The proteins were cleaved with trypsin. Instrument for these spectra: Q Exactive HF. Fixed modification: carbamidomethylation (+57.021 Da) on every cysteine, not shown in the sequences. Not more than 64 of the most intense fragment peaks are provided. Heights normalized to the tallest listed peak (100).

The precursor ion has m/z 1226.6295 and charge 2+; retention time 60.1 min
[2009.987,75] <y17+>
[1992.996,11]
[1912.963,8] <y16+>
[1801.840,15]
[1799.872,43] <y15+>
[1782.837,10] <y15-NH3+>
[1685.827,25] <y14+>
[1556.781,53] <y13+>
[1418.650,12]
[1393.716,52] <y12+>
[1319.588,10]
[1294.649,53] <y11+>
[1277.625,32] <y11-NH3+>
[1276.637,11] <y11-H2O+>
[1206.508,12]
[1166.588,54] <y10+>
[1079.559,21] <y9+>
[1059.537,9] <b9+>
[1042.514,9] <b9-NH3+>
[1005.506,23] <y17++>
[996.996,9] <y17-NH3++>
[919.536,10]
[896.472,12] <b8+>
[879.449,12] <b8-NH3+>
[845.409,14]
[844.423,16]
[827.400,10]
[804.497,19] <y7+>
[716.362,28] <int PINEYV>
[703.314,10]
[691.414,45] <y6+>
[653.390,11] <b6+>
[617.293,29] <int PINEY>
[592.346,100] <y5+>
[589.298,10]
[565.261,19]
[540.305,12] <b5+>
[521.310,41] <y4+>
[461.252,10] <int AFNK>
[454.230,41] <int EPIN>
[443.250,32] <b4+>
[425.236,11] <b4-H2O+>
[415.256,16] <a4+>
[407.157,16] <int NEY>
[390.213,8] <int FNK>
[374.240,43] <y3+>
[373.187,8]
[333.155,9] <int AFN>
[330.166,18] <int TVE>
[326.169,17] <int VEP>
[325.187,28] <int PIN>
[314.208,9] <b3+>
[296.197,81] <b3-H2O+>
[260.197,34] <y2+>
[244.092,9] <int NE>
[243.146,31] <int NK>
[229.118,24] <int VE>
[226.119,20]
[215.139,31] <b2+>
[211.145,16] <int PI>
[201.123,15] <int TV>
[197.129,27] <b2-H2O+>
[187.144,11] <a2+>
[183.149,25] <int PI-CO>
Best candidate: LTVEPINEYVQSCDIVAFNKI
Conf.: 0.99
Other candidates: none found
PTMs: only the fixed ones
Formula: C110H174N26O35S
Mass error: +3.6 ppm
Bond coverage: 17 of 20
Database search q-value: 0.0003
Order taken from the database: L1-T2, C13-D14, K20-I21